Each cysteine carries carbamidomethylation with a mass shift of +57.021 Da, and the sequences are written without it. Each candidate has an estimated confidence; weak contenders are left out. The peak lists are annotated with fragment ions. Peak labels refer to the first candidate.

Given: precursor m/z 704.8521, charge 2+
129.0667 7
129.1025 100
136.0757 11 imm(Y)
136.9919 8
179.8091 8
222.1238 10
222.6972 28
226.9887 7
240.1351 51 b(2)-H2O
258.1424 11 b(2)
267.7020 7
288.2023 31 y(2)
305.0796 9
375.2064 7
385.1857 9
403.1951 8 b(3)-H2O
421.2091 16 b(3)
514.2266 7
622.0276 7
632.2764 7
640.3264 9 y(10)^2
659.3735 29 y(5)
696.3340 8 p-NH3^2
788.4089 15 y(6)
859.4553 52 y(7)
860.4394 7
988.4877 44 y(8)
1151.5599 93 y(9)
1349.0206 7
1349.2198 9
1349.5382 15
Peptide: EKYEAELEEIR
ID confidence: 99%
Modifications: none | Calculated mass: 1407.6882 Da | Precursor error: +1.0 ppm | Matched intensity: 59% | Bonds covered: 7 of 10 | Source protein: Ketol-acid reductoisomerase, mitochondrial (SMACR_03111, A0A8S8ZUD5)

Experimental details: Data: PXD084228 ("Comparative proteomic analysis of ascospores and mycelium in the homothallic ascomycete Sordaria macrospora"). Sample species: Sordaria macrospora. The sample: genotype: wild type; medium: SWG medium. Protease: trypsin. How were the spectra acquired? On Q Exactive HF, using HCD.